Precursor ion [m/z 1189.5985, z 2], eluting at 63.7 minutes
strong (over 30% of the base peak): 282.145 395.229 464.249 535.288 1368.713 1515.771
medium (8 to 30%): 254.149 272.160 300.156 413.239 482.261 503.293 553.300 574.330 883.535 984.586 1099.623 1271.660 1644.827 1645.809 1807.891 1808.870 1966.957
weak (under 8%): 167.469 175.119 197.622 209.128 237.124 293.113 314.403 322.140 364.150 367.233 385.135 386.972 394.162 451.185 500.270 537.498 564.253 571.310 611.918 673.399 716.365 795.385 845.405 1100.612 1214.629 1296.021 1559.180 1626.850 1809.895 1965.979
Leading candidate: E[Carbamidomethyl]LLSAYEFPGDDTPIVAGSALR [40%] or [Carbamidomethyl]-ELLSAYEFPGDDTPIVAGSALR [20%]
The peaks do not settle the modification site.
Measured neutral mass: 2377.182 Da
Interpreted peaks (first sequence): 175.119 y_1; 272.160 a_2; 282.145 b_2-H2O; 293.113 int YE; 300.156 b_2; 322.140 int SAY; 364.150 int AYE; 385.135 int PGDD; 395.229 b_3-H2O; 413.239 b_3; 451.185 int SAYE; 482.261 b_4-H2O; 500.270 b_4; 503.293 y_5; 553.300 b_5-H2O; 571.310 b_5; 574.330 y_6; 673.399 y_7; 716.365 b_6-H2O; 845.405 b_7-H2O; 883.535 y_9; 984.586 y_10; 1099.623 y_11; 1100.612 y_11 13C; 1214.629 y_12; 1271.660 y_13; 1368.713 y_14; 1515.771 y_15; 1644.827 y_16; 1645.809 y_16 13C; 1807.891 y_17; 1808.870 y_17 13C; 1809.895 y_17 13C2; 1965.979 y_19

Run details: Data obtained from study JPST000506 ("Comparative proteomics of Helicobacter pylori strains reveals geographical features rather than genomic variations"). Experimental condition: organism: Helicobacter pylori. Proteolysis was carried out with trypsin.